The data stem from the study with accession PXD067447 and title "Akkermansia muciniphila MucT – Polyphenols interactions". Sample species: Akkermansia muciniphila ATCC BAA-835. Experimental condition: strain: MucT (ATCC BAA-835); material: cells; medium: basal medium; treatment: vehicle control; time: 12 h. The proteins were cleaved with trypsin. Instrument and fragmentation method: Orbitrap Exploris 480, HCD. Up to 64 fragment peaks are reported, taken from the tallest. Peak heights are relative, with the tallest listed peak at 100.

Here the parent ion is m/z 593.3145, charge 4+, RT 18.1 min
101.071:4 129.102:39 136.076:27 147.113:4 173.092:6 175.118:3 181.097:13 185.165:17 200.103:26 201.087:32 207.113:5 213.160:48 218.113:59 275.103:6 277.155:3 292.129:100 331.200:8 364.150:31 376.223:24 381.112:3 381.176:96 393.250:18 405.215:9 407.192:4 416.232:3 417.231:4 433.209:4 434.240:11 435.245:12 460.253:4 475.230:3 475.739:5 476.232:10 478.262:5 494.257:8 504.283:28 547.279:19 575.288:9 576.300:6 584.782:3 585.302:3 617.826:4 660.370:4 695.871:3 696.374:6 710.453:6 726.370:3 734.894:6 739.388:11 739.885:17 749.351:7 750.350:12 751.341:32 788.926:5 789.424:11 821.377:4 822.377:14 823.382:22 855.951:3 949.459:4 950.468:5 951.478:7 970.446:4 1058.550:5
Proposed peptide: IVREIVASKNDGADQNISDVAR
Confidence: probable, 90%
Theoretical neutral mass: 2369.2299 Da; Share of listed intensity explained: 14%; Bonds covered: 7 of 21; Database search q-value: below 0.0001; From protein: DUF58 domain-containing protein (Amuc_1780, B2UMP2); Residues: 148-169; Measured neutral mass: 2369.229 Da
Labelled peaks: imm. Q at 101.071; y1 at 175.118; a2 at 185.165; b2 at 213.160; y4 at 460.253; y5 at 547.279; y6 at 660.370; b6 at 710.453; b14-NH3^2 at 726.370; b14^2 at 734.894; y16-NH3^2 at 822.377; b16^2 at 855.951